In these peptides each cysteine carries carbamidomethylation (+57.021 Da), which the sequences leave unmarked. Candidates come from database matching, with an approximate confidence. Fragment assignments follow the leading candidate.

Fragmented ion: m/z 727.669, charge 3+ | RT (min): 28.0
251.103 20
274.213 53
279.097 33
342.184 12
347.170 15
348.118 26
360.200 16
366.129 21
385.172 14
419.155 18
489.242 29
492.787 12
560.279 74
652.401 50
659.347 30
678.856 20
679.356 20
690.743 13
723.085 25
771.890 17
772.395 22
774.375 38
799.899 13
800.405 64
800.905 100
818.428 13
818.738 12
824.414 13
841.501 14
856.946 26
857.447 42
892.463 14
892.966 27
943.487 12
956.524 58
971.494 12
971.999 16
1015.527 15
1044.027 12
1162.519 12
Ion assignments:
| m/z | ion |
|---|---|
| 360.200 | y3+ |
| 489.242 | y4+ |
| 560.279 | y5+ |
| 659.347 | y6+ |
| 774.375 | y7+ |
| 1162.519 | y10+ |
Peptide: LSPMLYDQASDWDVAEANR (prob. 90%)
Modified residues: none; Explained intensity: 19%; Protein match: Oxidoreductase, aldo/keto reductase family (MXAN_4003, Q1D590); Species: Myxococcus xanthus; Residues whose order the peaks leave open: L1-A9, S10-W12, A17-R19

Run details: The sample originates from Myxococcus xanthus. Experimental condition: material: cells; treatment: biotin 100 µM and cephalexin 35 µg/ml; time: 4 h; medium: 1% CTT liquid medium; extract: streptavidin enrichment of biotinylated proteins, on-bead tryptic digest. Proteolytic enzyme: trypsin. Note that the data were acquired on Orbitrap Exploris 480 with HCD fragmentation.